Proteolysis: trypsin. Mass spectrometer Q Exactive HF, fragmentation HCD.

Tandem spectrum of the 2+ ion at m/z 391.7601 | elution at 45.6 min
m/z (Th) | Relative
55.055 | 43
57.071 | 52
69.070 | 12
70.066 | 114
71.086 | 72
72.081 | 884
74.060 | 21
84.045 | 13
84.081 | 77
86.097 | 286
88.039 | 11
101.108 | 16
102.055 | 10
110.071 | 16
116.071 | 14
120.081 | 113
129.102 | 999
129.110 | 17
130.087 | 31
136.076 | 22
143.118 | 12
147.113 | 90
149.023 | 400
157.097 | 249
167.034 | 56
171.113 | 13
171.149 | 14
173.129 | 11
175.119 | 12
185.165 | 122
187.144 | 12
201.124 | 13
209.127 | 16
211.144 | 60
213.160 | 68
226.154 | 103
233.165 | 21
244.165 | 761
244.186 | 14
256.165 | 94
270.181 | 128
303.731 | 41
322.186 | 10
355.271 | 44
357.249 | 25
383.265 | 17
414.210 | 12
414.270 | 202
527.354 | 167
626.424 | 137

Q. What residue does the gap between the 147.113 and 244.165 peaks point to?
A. The gap is 97.052, which matches proline (P), residue mass 97.053.

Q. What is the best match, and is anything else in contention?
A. GVVLGLPK, probability 99%

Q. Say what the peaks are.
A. y1 = 147.113, y2 = 244.165, y3 = 357.249, y4 = 414.270, y5 = 527.354, y6 = 626.424, b2 = 157.097, b3 = 256.165, y1-NH3 = 130.087, y2-H2O = 226.154, a2 = 129.102, int LG-CO = 143.118, int LG = 171.113, int VL-CO = 185.165, int LP = 211.144, int VL = 213.160, int VLG = 270.181, int VLGL = 383.265, imm. P = 70.066, imm. V = 72.081, imm. K-NH3 = 84.081, imm. L/I = 86.097, imm. K = 101.108

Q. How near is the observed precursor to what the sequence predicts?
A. Computed m/z 391.7604, giving -0.7 ppm error.